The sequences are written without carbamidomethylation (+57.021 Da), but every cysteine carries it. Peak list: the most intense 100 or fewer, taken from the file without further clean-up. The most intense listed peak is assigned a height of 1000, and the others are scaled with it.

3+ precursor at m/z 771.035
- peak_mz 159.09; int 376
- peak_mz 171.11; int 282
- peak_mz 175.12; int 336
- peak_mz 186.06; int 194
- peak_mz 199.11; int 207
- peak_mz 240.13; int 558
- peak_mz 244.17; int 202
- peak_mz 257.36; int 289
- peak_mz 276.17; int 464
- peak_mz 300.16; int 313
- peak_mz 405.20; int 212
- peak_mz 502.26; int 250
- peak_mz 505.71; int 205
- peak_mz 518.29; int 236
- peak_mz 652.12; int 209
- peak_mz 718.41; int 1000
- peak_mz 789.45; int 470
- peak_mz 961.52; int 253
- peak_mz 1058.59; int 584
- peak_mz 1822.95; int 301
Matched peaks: 175.12 y1 | 276.17 y2 | 405.20 y3 | 518.29 y4 | 718.41 y6 | 789.45 y7 | 961.52 y9 | 1058.59 y10 | 171.11 b2 | 300.16 b3 | 199.11 int PT | 159.09 imm. W
Proposed peptides: {"LGEMFWDWGMPTAASLIETR": "99%"}
PTMs: none; Calculated monoisotopic mass: 2310.0813 Da; Intensity explained: 68%; Bond coverage: 10 of 19; Protein match: Isopentenyl-diphosphate delta-isomerase (fni, A0A060HHI3); Taxon: Nitrososphaera viennensis; Measured neutral mass: 2310.083 Da; Residues the ladder does not order: L1-G2, M4-M10, T12-A13, S15-L16

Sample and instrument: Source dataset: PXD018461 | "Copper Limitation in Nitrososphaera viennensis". The origin of the sample is Nitrososphaera viennensis EN76. Conditions of this sample: strain: EN76; material: cells; treatment: copper limitation (TETA chelator); time: 13 days; extract: TRIzol protein extract. Enzymatic digestion was performed using trypsin. Note that the instrument was Q Exactive Plus. Processing: isotope clusters collapsed and converted to charge 1; other peaks left as measured.